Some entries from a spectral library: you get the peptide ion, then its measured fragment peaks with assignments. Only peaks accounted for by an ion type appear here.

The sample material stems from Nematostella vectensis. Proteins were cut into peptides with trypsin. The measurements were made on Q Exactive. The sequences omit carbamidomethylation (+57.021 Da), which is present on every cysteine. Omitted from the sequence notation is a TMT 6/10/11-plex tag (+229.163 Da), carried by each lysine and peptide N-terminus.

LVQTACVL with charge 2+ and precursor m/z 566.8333
101.071/89 = immonium Q
132.102/105 = y1
133.043/731 = immonium C(cam)
145.097/24 = internal-TA-CO
155.081/18 = internal-TA-H2O
173.092/16 = internal-TA
230.169/310 = whole tag
232.074/32 = internal-AC
232.111/372 = internal-CV-CO
260.106/113 = internal-CV
315.258/102 = a1
343.253/309 = b1
391.199/21 = y3
414.327/48 = a2
442.321/539 = b2
542.386/40 = a3
570.379/999 = b3
643.431/58 = a4
653.416/790 = b4-H2O
671.426/599 = b4
714.472/112 = a5
724.453/170 = b5-H2O
742.463/779 = b5
874.500/262 = a6
902.494/365 = b6
1001.559/24 = b7
Probability correct: 95%

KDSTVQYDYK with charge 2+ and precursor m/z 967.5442
230.169/889 = whole tag
376.275/268 = y1
539.338/999 = y2
559.332/50 = b6 2+
559.431/45 = a1
587.426/169 = b1
654.364/123 = y3
702.452/427 = b2
779.904/22 = b9 2+
789.483/44 = b3
817.426/118 = y4
862.534/44 = a4
872.518/21 = b4-H2O
890.532/96 = b4
945.489/77 = y5
961.605/62 = a5
989.600/135 = b5
1044.551/44 = y6
1117.658/160 = b6
1128.577/69 = y7-NH3
1145.599/44 = y7
1232.632/248 = y8
1252.730/33 = a7
1280.722/99 = b7
1347.661/120 = y9
1377.743/20 = b8-H2O
1395.747/748 = b8
1530.812/20 = a9
1558.808/63 = b9
Probability correct: 99%

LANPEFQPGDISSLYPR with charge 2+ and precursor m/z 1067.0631
112.087/29 = immonium R-NH3
120.081/67 = immonium F
136.075/104 = immonium Y
175.118/111 = y1
199.105/65 = internal-PE-CO
212.102/38 = internal-NP
227.102/157 = internal-PE
230.169/999 = whole tag
255.144/131 = y2-NH3
270.107/71 = internal-PGD
272.170/135 = y2
315.258/250 = a1
343.253/456 = b1
374.171/26 = internal-PEF
386.295/83 = a2
414.290/344 = b2
418.207/39 = y3-NH3
435.234/52 = y3
500.338/125 = a3
502.227/33 = internal-PEFQ
528.332/520 = b3
548.319/33 = y4
635.351/28 = y5
722.382/33 = y6
726.434/42 = a5
754.426/150 = b5
835.464/340 = y7
873.503/38 = a6
901.495/97 = b6
1001.558/29 = a7
1029.552/191 = b7
1104.565/206 = y10
1214.609/23 = y11-H2O
1215.601/50 = y11-NH3
1232.621/32 = y11
1298.651/48 = b10
1379.689/72 = y12
1605.786/121 = y14
1790.862/39 = y16
Probability correct: 99%